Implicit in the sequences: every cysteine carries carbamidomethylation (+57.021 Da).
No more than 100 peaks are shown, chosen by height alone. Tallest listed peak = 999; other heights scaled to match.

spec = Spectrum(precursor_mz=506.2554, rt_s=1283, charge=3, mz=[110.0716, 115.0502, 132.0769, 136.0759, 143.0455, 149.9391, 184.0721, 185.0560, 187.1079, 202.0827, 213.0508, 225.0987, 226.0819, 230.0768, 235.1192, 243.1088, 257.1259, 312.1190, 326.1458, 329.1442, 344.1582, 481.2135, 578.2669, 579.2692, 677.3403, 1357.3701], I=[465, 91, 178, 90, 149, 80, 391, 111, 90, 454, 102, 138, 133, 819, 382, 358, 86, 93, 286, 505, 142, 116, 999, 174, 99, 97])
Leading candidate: NDVVNQGLVPHSHT
P(correct): 99%
PTMs: none; Chemical formula: C64H101N21O22; Precursor mass error: +0.9 ppm; Cleavages seen: 7 of 13; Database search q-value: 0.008; From protein: Venom protein (A0A646QDA2); Observed mass: 1515.744 Da; Termini: one end was not made by the enzyme; Stretches of unproven order: N1-D2, V4-L8, H13-T14
What each peak is: y5 578.2669 | b2 230.0768 | b3 329.1442 | immonium H 110.0716 | a2 202.0827 | int(PH) 235.1192 | int(NQ) 243.1088 | y3-H2O 326.1458 | y5 13C 579.2692 | y3 344.1582 | int(HS) 225.0987 | y4 481.2135 | b2-NH3 213.0508 | y6 677.3403 | b3-NH3 312.1190 | y2 257.1259

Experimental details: Sample origin: Hemiscolopendra marginata. Conditions of this sample: material: whole venom; treatment: spiked with E. coli protein standards. Peptides were generated by digestion with trypsin. The instrument in this experiment was Q Exactive.